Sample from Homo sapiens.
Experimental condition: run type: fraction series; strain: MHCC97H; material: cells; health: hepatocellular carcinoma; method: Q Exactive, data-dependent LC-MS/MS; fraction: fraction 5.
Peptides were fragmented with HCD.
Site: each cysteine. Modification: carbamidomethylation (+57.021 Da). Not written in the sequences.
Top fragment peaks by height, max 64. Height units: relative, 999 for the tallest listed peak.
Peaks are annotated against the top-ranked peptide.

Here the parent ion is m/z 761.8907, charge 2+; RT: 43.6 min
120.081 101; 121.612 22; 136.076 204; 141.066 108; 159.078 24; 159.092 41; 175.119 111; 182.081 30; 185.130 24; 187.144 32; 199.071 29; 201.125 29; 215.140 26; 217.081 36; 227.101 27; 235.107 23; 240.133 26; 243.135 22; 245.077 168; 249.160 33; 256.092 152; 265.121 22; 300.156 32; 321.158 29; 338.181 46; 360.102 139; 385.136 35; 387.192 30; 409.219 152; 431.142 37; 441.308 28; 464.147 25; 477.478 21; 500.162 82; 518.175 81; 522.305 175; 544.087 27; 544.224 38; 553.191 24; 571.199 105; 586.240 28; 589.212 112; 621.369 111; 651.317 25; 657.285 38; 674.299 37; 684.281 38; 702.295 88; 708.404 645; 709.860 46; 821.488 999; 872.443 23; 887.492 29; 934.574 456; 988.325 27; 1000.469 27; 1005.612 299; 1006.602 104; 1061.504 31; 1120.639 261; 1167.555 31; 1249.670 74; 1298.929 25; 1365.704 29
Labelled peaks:
175.119	y1 +R
338.181	y2 +Y
409.219	y3 +A
522.305	y4 +L
621.369	y5 +V
708.404	y6 +S
821.488	y7 +I
934.574	y8 +I
1005.612	y9 +A
1120.639	y10 +D
1249.670	y11 +E
159.078	b2 +GT
518.175	b5 +DED
589.212	b6 +A
702.295	b7 +I
321.158	y2-17
141.066	b2-18
256.092	b3-18
385.136	b4-18
500.162	b5-18
571.199	b6-18
684.281	b7-18
674.299	a7
185.130	int(AI)
199.071	int(TD-18)
201.125	int(IS)
217.081	int(TD)
235.107	int(AY)
245.077	int(DE)
300.156	int(DAI)
360.102	int(DED)
431.142	int(DEDA)
136.076	imm(Y)
Possible identities:
1. GTDEDAIISVLAYR	99%
PTMs: none
Calculated monoisotopic mass: 1521.7675 Da
Intensity explained: 83%
Protein match: Annexin A4 (ANXA4, P09525)
Organism: Homo sapiens
Measured neutral mass: 1521.767 Da
Order not fixed by the main ion series: G1-T2